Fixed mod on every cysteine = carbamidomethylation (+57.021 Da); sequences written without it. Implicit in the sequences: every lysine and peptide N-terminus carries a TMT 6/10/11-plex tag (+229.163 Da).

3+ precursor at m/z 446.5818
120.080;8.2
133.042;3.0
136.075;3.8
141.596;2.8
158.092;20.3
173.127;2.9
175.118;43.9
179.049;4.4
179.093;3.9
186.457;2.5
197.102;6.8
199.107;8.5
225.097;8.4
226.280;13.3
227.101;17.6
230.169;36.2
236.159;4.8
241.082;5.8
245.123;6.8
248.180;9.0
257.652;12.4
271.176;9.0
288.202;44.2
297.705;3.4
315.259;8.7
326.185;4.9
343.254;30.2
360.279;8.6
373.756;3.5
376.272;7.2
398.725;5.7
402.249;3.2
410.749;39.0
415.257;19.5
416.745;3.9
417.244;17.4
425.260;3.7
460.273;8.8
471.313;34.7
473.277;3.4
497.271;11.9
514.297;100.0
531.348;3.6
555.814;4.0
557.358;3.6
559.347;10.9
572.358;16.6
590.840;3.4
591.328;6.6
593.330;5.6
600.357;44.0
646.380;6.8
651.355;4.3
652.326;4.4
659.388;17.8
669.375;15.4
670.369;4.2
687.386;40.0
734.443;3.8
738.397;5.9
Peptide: IQESHPELR 99%
Modifications: only the fixed ones | Elemental formula: C55[13C]4H97N16[15N]O18 | Calculated monoisotopic mass: 1336.7302 Da | Share of listed intensity explained: 69% | Bonds covered: 8 of 8 | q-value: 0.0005 | Protein: Sideroflexin-1 (SFXN1, Q9H9B4) | Organism: Homo sapiens
Assigned peaks:
- y1, 175.118
- y2, 288.202
- y3, 417.244
- y4, 514.297
- y4²⁺, 257.652
- y5, 651.355
- y5²⁺, 326.185
- b1, 343.254
- b2, 471.313
- b3, 600.357
- b4, 687.386
- y1-NH3, 158.092
- y2-NH3, 271.176
- y4-NH3, 497.271
- b4-H2O, 669.375
- a1, 315.259
- a3, 572.358
- a4, 659.388
- int SH-CO, 197.102
- int PE-CO, 199.107
- int SH, 225.097
- int PE, 227.101
- intact tag, 230.169

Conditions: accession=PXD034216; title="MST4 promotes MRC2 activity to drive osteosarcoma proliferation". The sample is from Homo sapiens. The sample: strain: SaOS-2; material: osteosarcoma cells; tmt mix: MST4 overexpression and empty vector control, three replicates each. The sample was digested using trypsin. Instrument: Orbitrap Fusion (fragmentation by HCD).